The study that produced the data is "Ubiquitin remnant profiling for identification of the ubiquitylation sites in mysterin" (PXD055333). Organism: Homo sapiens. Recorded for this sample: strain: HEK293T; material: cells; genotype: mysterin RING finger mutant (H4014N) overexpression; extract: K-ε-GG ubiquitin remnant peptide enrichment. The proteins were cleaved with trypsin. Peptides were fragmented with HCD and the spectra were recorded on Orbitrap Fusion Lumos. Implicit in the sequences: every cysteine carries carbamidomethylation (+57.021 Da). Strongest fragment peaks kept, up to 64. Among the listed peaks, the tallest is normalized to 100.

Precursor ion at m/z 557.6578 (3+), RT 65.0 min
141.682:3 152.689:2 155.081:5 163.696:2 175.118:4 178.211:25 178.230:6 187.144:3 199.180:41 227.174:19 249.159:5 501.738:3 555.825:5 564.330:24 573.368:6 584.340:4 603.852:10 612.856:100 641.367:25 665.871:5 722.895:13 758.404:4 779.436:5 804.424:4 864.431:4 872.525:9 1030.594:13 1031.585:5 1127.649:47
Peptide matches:
1. LLYGPPGTGK[GG]TLIAR | 0.75
2. LLYGPPGTGK[GG]TLLAR | 0.20
Fragment assignments under the best match:
141.682 3 ?
152.689 2 ?
155.081 5 internal-GP
163.696 2 ?
175.118 4 y1
178.211 25 ?
178.230 6 ?
187.144 3 ?
199.180 41 a2
227.174 19 b2
249.159 5 ?
501.738 3 ?
555.825 5 ?
564.330 24 y10(2+)
573.368 6 y5
584.340 4 ?
603.852 10 y11-H2O(2+)
612.856 100 y11(2+)
641.367 25 b6
665.871 5 ?
722.895 13 y13(2+)
758.404 4 ?
779.436 5 y14(2+)
804.424 4 ?
864.431 4 ?
872.525 9 y7
1030.594 13 y9
1031.585 5 ?
1127.649 47 y10